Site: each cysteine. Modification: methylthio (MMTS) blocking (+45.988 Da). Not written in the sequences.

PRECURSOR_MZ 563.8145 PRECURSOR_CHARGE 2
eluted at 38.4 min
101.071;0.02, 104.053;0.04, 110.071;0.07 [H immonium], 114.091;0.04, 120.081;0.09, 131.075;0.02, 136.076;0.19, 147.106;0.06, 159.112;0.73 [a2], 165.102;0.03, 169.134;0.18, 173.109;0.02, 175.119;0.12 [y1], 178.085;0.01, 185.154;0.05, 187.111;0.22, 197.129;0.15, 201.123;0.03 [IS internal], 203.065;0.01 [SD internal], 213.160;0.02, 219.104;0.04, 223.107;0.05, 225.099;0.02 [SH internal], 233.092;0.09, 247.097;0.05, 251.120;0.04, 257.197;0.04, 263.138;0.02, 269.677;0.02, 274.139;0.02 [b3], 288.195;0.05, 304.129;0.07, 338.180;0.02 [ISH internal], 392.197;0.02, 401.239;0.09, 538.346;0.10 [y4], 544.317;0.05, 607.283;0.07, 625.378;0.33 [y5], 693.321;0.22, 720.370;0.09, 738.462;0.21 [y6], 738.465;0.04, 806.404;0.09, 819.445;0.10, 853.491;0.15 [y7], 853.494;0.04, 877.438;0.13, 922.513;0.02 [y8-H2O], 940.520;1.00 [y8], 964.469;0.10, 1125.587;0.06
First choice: SVSDISHLIR
Estimated probability: 99%
Molecular formula: C48H83N15O16 | Explained intensity: 51% | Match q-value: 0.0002 | Protein match: Histone-binding protein N1/N2-like isoform X3 (nasp.S, A0AAD8G5Z1) | Residues: 496-505 | Neutral mass: 1125.614 Da
Further peaks fit a co-eluting peptide: YSAICAQAVR (2+, m/z 564.27): 544.317 -> y5; 693.321 -> y6; 806.404 -> y7; 877.438 -> y8; 964.469 -> y9

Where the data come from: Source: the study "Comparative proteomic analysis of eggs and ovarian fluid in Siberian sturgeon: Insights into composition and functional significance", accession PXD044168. Species sampled: Acipenser baerii. The protein sample was treated with trypsin for digestion. Instrument: Orbitrap Exploris 480.